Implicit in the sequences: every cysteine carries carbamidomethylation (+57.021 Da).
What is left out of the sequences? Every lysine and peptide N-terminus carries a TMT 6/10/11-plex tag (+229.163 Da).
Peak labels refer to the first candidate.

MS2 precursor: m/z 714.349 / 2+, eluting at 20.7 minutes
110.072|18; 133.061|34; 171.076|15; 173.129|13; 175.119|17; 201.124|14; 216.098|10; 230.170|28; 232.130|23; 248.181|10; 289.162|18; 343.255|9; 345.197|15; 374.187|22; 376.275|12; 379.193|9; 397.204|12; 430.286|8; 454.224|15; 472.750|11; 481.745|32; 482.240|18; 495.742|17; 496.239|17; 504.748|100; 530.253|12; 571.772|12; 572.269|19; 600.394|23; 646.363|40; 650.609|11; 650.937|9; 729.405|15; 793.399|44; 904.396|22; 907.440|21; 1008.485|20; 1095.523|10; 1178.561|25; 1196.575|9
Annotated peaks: {"b5": 793.399, "b4": 646.363, "y1": 133.061, "whole tag": 230.170, "b9-H2O": 1178.561, "y2": 232.130, "b6": 907.440, "b7": 1008.485, "b5-CH4SO": 729.405, "b8": 1095.523, "b1": 343.255, "b9": 1196.575, "b2": 430.286}
What it could be:
1. LSSEM(+15.99)NTSTVN (confidence 99%)
Observed mass: 1426.683 Da; Cleavage: one end was not made by the enzyme

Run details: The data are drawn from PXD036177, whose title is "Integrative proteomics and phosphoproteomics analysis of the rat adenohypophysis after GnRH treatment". Species of origin: Rattus norvegicus. Sample details: material: adenohypophysis; multiplexed conditions: negative control and GnRH (gonadorelin) treated. Proteins were digested with trypsin. Recorded with HCD fragmentation (instrument: Q Exactive HF).